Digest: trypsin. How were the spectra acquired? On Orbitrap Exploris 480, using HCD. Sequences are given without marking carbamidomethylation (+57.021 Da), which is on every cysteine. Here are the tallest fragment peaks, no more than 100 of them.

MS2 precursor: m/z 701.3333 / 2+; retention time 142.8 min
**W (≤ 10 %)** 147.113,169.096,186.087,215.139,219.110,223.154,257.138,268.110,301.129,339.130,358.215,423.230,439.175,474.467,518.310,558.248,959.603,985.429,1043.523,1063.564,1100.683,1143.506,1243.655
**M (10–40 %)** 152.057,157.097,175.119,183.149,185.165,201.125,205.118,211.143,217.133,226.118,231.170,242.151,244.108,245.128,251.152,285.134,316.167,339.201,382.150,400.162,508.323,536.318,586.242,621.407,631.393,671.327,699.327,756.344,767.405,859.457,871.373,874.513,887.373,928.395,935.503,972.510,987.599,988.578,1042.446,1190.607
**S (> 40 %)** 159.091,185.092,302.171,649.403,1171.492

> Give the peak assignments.
y2 = 231.170, b2 = 285.134, b3 = 400.162, b4 = 586.242, b5 = 699.327, b6 = 756.344, b7 = 871.373, b8 = 928.395, b10 = 1171.492, b3-H2O = 382.150, a2 = 257.138, a4 = 558.248, a5 = 671.327, a10 = 1143.506, int. GWG = 301.129, int. HDW = 439.175, imm W = 159.091

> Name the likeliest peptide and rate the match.
1) FHDWLGDGWGVL - 99%

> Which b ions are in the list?
b2, b3, b4, b5, b6, b7, b8 and b10.